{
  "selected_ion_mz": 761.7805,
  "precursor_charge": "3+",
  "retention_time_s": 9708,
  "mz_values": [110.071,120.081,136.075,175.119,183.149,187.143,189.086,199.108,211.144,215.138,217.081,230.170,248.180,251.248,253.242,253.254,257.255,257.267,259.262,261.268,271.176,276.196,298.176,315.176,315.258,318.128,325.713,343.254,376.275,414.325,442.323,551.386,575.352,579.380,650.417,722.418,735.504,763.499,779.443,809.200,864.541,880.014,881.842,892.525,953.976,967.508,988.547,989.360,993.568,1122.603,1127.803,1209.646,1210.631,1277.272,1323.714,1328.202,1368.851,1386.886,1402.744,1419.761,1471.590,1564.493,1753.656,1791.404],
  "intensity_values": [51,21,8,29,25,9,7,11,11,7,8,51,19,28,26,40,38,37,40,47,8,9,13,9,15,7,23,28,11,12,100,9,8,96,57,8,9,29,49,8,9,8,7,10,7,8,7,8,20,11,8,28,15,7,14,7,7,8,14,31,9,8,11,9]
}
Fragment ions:
y1 +R	175.119
y5	575.352
y6 +F	722.418
y7 +G	779.443
y8 +L	892.525
y9 +T	993.568
y10 +E	1122.603
y11 +S	1209.646
b1 +[TMT6plex]-L	343.254
b2 +V	442.323
b3 +H	579.380
b4 +A	650.417
b4^2+	325.713
b5 +I	763.499
b6 +T	864.541
y2-NH3	271.176
y13-NH3	1402.744
a1	315.258
a2	414.325
a3	551.386
a5	735.504
internal PL-CO	183.149
internal IT-CO	187.143
internal ST	189.086
internal TP	199.108
internal PL	211.144
internal IT	215.138
internal SE	217.081
internal PLS	298.176
internal SET	318.128
H immonium	110.071
F immonium	120.081
intact tag	230.170
Best match: [TMT6plex]-LVHAITPLSETLGFSTVLR (prob. 99%)
Formula: C102[13C]4H176N25[15N]O29
Monoisotopic mass: 2282.3201 Da
Error: -0.2 ppm
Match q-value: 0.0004
Protein match: Elongation factor G (MGAL_10B028456, A0A8B6GFE8)
Protein's organism: Mytilus galloprovincialis
Measured neutral mass: 2282.320 Da
Order not fixed by the main ion series: P7-L8, S15-L18

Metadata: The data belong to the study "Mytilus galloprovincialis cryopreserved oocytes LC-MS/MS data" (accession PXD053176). The sample comes from Mytilus galloprovincialis. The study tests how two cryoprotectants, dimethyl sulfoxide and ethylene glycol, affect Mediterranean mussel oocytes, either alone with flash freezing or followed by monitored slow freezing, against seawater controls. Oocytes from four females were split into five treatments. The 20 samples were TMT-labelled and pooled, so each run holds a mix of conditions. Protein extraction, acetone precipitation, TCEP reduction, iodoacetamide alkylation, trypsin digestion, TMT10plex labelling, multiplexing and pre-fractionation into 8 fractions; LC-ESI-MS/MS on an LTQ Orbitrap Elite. The sample: material: oocytes; multiplexed conditions: seawater control, DMSO 1.5 M, ethylene glycol 1.5 M, each cryoprotectant with flash freezing or monitored slow freezing; fraction: 8. Digestion enzyme: trypsin. Instrument: LTQ Orbitrap Elite.